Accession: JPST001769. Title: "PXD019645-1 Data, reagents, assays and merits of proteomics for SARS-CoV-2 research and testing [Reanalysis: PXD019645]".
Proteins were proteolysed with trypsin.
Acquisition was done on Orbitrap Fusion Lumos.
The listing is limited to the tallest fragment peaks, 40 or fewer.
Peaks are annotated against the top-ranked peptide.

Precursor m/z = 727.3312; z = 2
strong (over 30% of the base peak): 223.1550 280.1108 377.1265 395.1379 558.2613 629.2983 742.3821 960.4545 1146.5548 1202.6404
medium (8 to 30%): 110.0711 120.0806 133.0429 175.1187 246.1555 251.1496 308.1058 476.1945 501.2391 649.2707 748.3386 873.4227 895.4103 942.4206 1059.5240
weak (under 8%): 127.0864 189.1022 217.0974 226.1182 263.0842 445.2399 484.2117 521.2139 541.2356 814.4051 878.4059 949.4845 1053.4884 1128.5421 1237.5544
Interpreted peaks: 175.1187 [y1], 501.2391 [y4], 558.2613 [y5], 629.2983 [y6], 742.3821 [y7], 873.4227 [y8], 960.4545 [y9], 1059.5240 [y10], 1146.5548 [y11], 308.1058 [b2], 395.1379 [b3], 484.2117 [y4-NH3], 541.2356 [y5-NH3], 1128.5421 [y11-H2O], 377.1265 [b3-H2O], 476.1945 [b4-H2O], 133.0429 [a1], 280.1108 [a2], 226.1182 [int AGP], 120.0806 [immonium F]
Top candidate: C[+57.0215]FSVSMLAGPNDR
Match probability: 0.99
PTMs: carbamidomethylation on C1 | Molecular formula: C60H96N18O20S2 | Precursor mass error: -0.8 ppm | Explained intensity: 73% | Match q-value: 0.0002 | Residues the ladder does not order: C1-F2, P10-D12